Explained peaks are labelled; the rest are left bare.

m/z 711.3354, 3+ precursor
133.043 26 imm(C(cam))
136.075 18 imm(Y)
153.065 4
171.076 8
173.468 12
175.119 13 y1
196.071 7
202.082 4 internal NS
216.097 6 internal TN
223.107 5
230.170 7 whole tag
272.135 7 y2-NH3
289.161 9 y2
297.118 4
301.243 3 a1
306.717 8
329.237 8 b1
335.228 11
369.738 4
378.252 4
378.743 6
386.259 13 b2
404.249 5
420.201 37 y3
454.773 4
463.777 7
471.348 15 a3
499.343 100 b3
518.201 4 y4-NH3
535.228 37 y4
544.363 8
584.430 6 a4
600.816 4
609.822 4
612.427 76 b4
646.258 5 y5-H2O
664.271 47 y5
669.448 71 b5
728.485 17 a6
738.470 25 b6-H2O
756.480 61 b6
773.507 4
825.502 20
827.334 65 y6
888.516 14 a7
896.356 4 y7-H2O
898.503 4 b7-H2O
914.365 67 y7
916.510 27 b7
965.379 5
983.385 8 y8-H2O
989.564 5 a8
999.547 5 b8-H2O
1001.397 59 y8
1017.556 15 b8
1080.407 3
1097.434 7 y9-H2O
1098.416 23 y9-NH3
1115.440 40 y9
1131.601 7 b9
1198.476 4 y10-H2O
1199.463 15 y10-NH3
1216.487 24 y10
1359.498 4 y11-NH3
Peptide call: (+229.16)-VGLIGSC(+57.02)TNSSYEDMNR (very strong)
Modifications: a TMT 6/10/11-plex tag on the N-terminus and carbamidomethylation on C7
Chemical formula: C84[13C]4H143N24[15N]O32S2
Theoretical neutral mass: 2130.9877 Da
Mass error: -1.6 ppm
Cleavages seen: 16 of 16
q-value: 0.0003
Protein's organism: Chaetomium thermophilum
Precursor neutral mass: 2130.984 Da

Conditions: Sample origin: Thermochaetoides thermophila. Sample conditions: strain: CGMCC 3.17990; material: mycelium; medium: CCM medium; time: 3 days growth; temperature: 30, 50 and 55 °C mixed in one TMT set; fraction: 1. Proteins were subjected to digestion with trypsin. Fragmentation: HCD; instrument: Q Exactive Plus.